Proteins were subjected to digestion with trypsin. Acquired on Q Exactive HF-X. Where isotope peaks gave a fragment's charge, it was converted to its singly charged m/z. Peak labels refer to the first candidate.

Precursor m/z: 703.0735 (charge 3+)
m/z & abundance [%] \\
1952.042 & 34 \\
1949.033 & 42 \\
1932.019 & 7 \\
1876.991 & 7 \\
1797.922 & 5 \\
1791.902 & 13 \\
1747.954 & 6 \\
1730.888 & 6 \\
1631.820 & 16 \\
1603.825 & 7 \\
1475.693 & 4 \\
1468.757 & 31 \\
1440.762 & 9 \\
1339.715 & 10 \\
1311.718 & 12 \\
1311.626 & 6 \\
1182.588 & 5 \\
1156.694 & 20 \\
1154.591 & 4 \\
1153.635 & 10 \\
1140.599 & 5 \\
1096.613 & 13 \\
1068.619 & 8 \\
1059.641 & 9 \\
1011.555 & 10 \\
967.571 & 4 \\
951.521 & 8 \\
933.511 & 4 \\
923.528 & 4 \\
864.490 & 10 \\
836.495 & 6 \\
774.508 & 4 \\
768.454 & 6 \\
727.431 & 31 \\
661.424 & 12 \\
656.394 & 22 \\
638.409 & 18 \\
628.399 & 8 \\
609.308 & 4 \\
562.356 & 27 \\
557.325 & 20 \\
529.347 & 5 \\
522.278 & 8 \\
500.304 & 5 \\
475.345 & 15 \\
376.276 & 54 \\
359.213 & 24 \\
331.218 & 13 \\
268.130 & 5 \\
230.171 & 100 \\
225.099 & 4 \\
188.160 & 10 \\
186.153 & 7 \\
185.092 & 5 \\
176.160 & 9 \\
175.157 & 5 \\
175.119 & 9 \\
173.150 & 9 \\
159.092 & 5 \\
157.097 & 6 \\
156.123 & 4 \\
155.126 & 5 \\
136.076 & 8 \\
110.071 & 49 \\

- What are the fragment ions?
  376.28 (y1 +K[+229.1629]), 562.36 (y2 +W), 661.42 (y3 +V), 331.22 (y3^2+), 774.51 (y4 +L), 1059.64 (y7 +PST), 1156.69 (y8 +P), 500.30 (b4), 557.33 (b5 +G), 656.39 (b6 +V), 727.43 (b7 +A), 864.49 (b8 +H), 951.52 (b9 +S), 933.51 (b9-H2O), 628.40 (a6), 836.50 (a8), 923.53 (a9), 110.07 (immonium H), 159.09 (immonium W), 230.17 (cleaved tag)

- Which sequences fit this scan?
    [+229.1629]-AAGAGVAHSPPSTLVWK[+229.1629] (near certain, 99%)

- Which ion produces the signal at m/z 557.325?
  Ion b5 is the peak at m/z 557.325: the first 5 residues (AAGAG), charge 1+.

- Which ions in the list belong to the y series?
  y1, y2, y3, y4, y7 and y8.

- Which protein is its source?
  Lamin-B2 (LMNB2, Q03252), residues 533 to 549.

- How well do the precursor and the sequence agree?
  Taking 703.0737 as the calculated m/z, the error equals -0.2 ppm.